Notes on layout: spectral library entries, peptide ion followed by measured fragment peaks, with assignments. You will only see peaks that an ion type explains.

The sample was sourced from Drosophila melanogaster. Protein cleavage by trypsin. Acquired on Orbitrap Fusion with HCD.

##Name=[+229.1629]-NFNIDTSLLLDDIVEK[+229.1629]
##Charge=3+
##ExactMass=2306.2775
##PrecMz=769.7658
mz abundance ion
1134.600 96 b8
1021.512 237 b7
1003.504 233 b7-H2O
833.434 183 b5
718.410 127 b4
605.324 263 b3
604.387 262 y3
505.317 313 y2
376.276 280 y1
344.145 164 internal LDD
230.170 281 whole tag
120.081 1000 imm. F
Estimated confidence: 0.99

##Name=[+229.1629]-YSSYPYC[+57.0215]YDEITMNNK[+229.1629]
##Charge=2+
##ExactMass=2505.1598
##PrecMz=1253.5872
mz abundance ion
1776.808 100 y12
1759.773 60 y12-NH3
1557.637 119 b10
1516.691 54 y10
1428.595 157 b9
1193.597 90 y8
1150.507 77 b7
1122.506 73 a7
1078.578 104 y7
990.478 111 b6
949.533 87 y6
836.447 304 y5
828.289 85 internal PYC[+57.0215]YDE
735.402 128 y4
730.362 358 b4
712.352 106 b4-H2O
702.366 336 a4
699.243 85 internal PYC[+57.0215]YD
604.361 136 y3
567.297 605 b3
549.286 85 b3-H2O
539.302 143 a3
490.318 190 y2
480.265 208 b2
452.269 79 a2
439.128 59 internal C[+57.0215]YD
393.233 159 b1
376.275 245 y1
365.238 158 a1
230.170 1000 whole tag
136.076 55 imm. Y
Estimated confidence: 0.99

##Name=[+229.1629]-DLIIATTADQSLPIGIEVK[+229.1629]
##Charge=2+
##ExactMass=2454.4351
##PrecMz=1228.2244
mz abundance ion
1271.699 171 b10
1143.644 182 b9
984.628 897 y7
774.492 542 y5
755.487 525 b5
717.471 174 y4
684.449 588 b4
571.365 855 b3
543.370 187 a3
475.345 195 y2
458.281 668 b2
430.287 172 a2
376.276 542 y1
345.197 579 b1
230.170 1000 whole tag
Estimated confidence: 0.99

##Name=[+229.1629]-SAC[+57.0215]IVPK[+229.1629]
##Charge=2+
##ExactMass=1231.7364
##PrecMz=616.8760
mz abundance ion
916.550 42 y6
845.513 55 y5
760.422 340 b5
732.431 69 a5
661.354 450 b4
633.359 200 a4
572.397 883 y3
548.271 363 b3
520.276 83 a3
473.328 795 y2
388.240 101 b2
376.276 604 y1
317.202 369 b1
289.207 171 a1
230.170 1000 whole tag
133.043 69 imm. C(cam)
Estimated confidence: 0.99